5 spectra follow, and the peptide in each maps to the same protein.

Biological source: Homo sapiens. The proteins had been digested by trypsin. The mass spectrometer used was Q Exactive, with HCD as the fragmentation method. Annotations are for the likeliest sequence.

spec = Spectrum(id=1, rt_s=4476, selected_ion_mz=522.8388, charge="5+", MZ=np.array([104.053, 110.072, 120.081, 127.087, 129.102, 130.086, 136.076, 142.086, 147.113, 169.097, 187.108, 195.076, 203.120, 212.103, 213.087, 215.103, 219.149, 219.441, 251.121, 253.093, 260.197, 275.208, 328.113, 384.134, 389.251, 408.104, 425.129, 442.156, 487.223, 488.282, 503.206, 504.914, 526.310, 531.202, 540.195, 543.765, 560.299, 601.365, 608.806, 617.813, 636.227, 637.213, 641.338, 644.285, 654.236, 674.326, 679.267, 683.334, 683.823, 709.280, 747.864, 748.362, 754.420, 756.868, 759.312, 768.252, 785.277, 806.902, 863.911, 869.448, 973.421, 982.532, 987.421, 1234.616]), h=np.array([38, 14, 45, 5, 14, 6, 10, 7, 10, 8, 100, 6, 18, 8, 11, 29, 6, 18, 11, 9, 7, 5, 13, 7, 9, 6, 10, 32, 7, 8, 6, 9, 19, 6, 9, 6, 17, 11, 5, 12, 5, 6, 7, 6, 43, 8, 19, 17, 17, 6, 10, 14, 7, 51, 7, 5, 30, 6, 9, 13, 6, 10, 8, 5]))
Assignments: 147.113 = y1 +K | 275.208 = y2 +K | 389.251 = y3 +N | 526.310 = y4 +H | 641.338 = y5 +D | 754.420 = y6 +I | 869.448 = y7 +D | 982.532 = y8 +L | 560.299 = y9^2+ +H | 1234.616 = y10 +D | 617.813 = y10^2+ | 683.334 = y11^2+ +M | 756.868 = y12^2+ +F | 504.914 = y12^3+ | 863.911 = y14^2+ +DV | 212.103 = b2 +NP | 442.156 = b4 +DD | 654.236 = b6 +PD | 785.277 = b7 +M | 129.102 = y1-H2O | 130.086 = y1-NH3 | 608.806 = y10-H2O^2+ | 674.326 = y11-H2O^2+ | 747.864 = y12-H2O^2+ | 195.076 = b2-NH3 | 425.129 = b4-NH3 | 636.227 = b6-H2O | 637.213 = b6-NH3 | 768.252 = b7-NH3 | 187.108 = int(VD-CO) | 213.087 = int(PD) | 215.103 = int(VD) | 253.093 = int(DH) | 328.113 = int(PDD) | 384.134 = int(MDH) | 531.202 = int(FMDH) | 540.195 = int(PDDPD) | 104.053 = imm. M | 110.072 = imm. H | 120.081 = imm. F | 748.362 = y12-H2O^2+ isotope
Likeliest peptide: NPDDPDMVDVFMDHLDIDHNKK [very strong, 99%]

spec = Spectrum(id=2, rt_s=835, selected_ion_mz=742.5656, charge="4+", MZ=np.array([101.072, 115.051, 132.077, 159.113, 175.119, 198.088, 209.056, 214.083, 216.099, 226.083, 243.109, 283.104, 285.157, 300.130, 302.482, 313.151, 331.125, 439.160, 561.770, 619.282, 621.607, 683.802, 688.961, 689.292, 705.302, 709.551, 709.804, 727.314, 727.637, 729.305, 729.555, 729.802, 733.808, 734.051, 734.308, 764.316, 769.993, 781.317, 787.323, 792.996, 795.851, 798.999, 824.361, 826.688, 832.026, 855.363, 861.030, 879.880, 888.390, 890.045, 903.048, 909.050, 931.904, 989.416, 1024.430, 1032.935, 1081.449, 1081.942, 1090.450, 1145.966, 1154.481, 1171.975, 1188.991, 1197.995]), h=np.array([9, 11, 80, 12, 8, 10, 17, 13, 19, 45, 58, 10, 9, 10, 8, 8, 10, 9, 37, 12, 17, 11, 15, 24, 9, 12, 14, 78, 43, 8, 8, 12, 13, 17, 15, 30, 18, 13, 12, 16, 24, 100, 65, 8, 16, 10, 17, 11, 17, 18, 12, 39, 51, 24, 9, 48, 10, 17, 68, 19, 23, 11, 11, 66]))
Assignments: 175.119 = y1 +R | 561.770 = y10^2+ | 619.282 = y11^2+ +D | 683.802 = y12^2+ +E | 727.314 = y13^2+ +S | 795.851 = y14^2+ +H | 824.361 = y15^2+ +G | 888.390 = y16^2+ +Q | 931.904 = y17^2+ +S | 621.607 = y17^3+ | 989.416 = y18^2+ +D | 1032.935 = y19^2+ +S | 688.961 = y19^3+ | 1090.450 = y20^2+ +D | 1154.481 = y21^2+ +Q | 769.993 = y21^3+ | 1197.995 = y22^2+ +S | 798.999 = y22^3+ | 832.026 = y23^3+ +V | 861.030 = y24^3+ +S | 890.045 = y25^3+ +S | 909.050 = y26^3+ +G | 243.109 = b2 +NQ | 300.130 = b3 +G | 879.880 = y16-NH3^2+ | 1024.430 = y19-NH3^2+ | 1081.449 = y20-H2O^2+ | 1081.942 = y20-NH3^2+ | 1145.966 = y21-NH3^2+ | 1188.991 = y22-H2O^2+ | 226.083 = b2-NH3 | 283.104 = b3-NH3 | 198.088 = int(SQ-H2O) | 216.099 = int(SQ) | 331.125 = int(SQD) | 101.072 = imm. Q | 689.292 = y19^3+ isotope
Likeliest peptide: NQGSSVSQDSDSQGHSEDSERWSGSASR [very strong, 99%]

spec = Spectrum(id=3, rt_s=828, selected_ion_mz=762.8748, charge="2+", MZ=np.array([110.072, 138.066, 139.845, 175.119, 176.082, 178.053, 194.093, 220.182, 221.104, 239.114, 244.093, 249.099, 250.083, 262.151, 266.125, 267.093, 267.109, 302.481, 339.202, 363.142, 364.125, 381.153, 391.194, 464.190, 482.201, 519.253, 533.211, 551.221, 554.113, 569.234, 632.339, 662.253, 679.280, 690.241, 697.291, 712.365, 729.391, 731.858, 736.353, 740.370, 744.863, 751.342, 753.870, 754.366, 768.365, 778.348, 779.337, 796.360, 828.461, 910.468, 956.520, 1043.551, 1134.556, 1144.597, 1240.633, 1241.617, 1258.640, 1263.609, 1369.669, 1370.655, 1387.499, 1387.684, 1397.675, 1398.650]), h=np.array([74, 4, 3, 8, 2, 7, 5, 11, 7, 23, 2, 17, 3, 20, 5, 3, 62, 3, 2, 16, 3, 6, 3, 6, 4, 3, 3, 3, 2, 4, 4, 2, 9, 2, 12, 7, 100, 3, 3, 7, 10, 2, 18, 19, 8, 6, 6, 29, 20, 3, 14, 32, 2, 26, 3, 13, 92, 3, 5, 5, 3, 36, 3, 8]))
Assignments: 175.119 = y1 +R | 262.151 = y2 +S | 391.194 = y3 +E | 519.253 = y4 +Q | 632.339 = y5 +L | 729.391 = y6 +P | 828.461 = y7 +V | 956.520 = y8 +Q | 1043.551 = y9 +S | 1144.597 = y10 +T | 1258.640 = y11 +N | 1387.684 = y12 +E | 267.109 = b2 +HE | 381.153 = b3 +N | 482.201 = b4 +T | 569.234 = b5 +S | 697.291 = b6 +Q | 796.360 = b7 +V | 1134.556 = b10 +PLQ | 1263.609 = b11 +E | 712.365 = y6-NH3 | 1240.633 = y11-H2O | 1241.617 = y11-NH3 | 1369.669 = y12-H2O | 1370.655 = y12-NH3 | 249.099 = b2-H2O | 363.142 = b3-H2O | 364.125 = b3-NH3 | 464.190 = b4-H2O | 551.221 = b5-H2O | 679.280 = b6-H2O | 778.348 = b7-H2O | 779.337 = b7-NH3 | 239.114 = a2 | 768.365 = a7 | 753.870 = precursor-H2O^2+ | 754.366 = precursor-NH3^2+ | 244.093 = int(EN) | 339.202 = int(PLQ) | 110.072 = imm. H
Likeliest peptide: HENTSQVPLQESR [very strong, 99%]

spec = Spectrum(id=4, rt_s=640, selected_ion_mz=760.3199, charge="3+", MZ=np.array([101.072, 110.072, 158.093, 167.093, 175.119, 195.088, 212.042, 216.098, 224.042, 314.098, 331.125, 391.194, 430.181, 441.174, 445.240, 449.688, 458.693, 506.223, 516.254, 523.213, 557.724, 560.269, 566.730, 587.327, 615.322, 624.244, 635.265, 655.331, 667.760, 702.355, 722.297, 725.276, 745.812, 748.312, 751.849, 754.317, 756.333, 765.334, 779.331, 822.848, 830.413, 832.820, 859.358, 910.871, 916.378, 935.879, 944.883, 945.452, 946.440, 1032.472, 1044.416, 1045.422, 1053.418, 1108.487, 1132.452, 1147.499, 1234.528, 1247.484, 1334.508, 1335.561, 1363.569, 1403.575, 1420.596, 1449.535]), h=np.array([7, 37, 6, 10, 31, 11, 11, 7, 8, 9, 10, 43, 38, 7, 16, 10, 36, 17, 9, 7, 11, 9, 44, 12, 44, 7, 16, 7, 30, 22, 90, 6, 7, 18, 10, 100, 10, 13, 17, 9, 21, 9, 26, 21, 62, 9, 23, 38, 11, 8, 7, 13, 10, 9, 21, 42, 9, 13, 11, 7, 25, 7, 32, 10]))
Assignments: 175.119 = y1 +R | 391.194 = y3 +SE | 506.223 = y4 +D | 635.265 = y5 +E | 722.297 = y6 +S | 859.358 = y7 +H | 430.181 = y7^2+ | 916.378 = y8 +G | 458.693 = y8^2+ | 1045.422 = y9 +E | 523.213 = y9^2+ | 1132.452 = y10 +S | 566.730 = y10^2+ | 1247.484 = y11 +D | 624.244 = y11^2+ | 1334.508 = y12 +S | 667.760 = y12^2+ | 1449.535 = y13 +D | 725.276 = y13^2+ | 832.820 = y15^2+ +SQ | 516.254 = b5 | 615.322 = b6 +V | 702.355 = b7 +S | 830.413 = b8 +Q | 1032.472 = b10 +DS | 1147.499 = b11 +D | 1234.528 = b12 +S | 1363.569 = b13 +E | 1420.596 = b14 +G | 779.331 = b15^2+ +H | 822.848 = b16^2+ +S | 944.883 = b18^2+ +ED | 158.093 = y1-NH3 | 449.688 = y8-H2O^2+ | 557.724 = y10-H2O^2+ | 1053.418 = y20-NH3^2+ | 1403.575 = b14-NH3 | 935.879 = b18-H2O^2+ | 1044.416 = b20-NH3^2+ | 587.327 = a6 | 754.317 = precursor-H2O^3+ | 167.093 = int(GH-CO) | 195.088 = int(GH) | 216.098 = int(SQ) | 331.125 = int(SQD) | 101.072 = imm. Q | 110.072 = imm. H
Likeliest peptide: RQGSSVSQDSDSEGHSEDSER [very strong, 99%]

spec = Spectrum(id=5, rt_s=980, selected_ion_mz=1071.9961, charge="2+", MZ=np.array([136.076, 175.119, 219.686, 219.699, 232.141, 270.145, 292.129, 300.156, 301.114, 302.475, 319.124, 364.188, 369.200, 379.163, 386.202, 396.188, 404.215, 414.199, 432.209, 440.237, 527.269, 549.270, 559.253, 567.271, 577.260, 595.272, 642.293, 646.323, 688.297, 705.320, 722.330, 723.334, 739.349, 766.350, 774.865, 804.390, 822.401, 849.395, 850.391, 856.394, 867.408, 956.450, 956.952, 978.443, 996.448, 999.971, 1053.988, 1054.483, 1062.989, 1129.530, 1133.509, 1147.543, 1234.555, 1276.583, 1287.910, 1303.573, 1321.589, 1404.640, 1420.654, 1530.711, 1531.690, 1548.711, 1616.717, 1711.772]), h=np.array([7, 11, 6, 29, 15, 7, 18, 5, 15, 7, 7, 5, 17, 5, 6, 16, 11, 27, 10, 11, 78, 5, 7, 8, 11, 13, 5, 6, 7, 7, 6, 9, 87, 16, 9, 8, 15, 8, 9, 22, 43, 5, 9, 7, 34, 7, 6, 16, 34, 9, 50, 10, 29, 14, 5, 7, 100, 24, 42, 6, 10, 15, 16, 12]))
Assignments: 175.119 = y1 +R | 232.141 = y2 +G | 369.200 = y3 +H | 440.237 = y4 +A | 527.269 = y5 +S | 642.293 = y6 +D | 739.349 = y7 +P | 867.408 = y8 +Q | 996.448 = y9 +E | 1133.509 = y10 +H | 1234.555 = y11 +T | 1321.589 = y12 +S | 1420.654 = y13 +V | 1548.711 = y14 +Q | 774.865 = y14^2+ | 1711.772 = y15 +Y | 856.394 = y15^2+ | 956.450 = y17^2+ +SL | 999.971 = y18^2+ +S | 319.124 = b4 | 432.209 = b5 +L | 595.272 = b6 +Y | 723.334 = b7 +Q | 822.401 = b8 +V | 1147.543 = b11 +STH | 1276.583 = b12 +E | 1404.640 = b13 +Q | 1616.717 = b15 +PD | 849.395 = y8-H2O | 978.443 = y9-H2O | 1303.573 = y12-H2O | 1530.711 = y14-H2O | 1531.690 = y14-NH3 | 766.350 = y14-NH3^2+ | 301.114 = b4-H2O | 414.199 = b5-H2O | 577.260 = b6-H2O | 705.320 = b7-H2O | 804.390 = b8-H2O | 1129.530 = b11-H2O | 404.215 = a5 | 1062.989 = precursor-H2O^2+ | 292.129 = int(YQ) | 364.188 = int(SLY) | 136.076 = imm. Y | 850.391 = y8-H2O isotope | 956.952 = y17^2+ isotope
Likeliest peptide: SGSSLYQVSTHEQPDSAHGR [very strong, 99%]

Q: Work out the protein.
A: Filaggrin (FLG, P20930).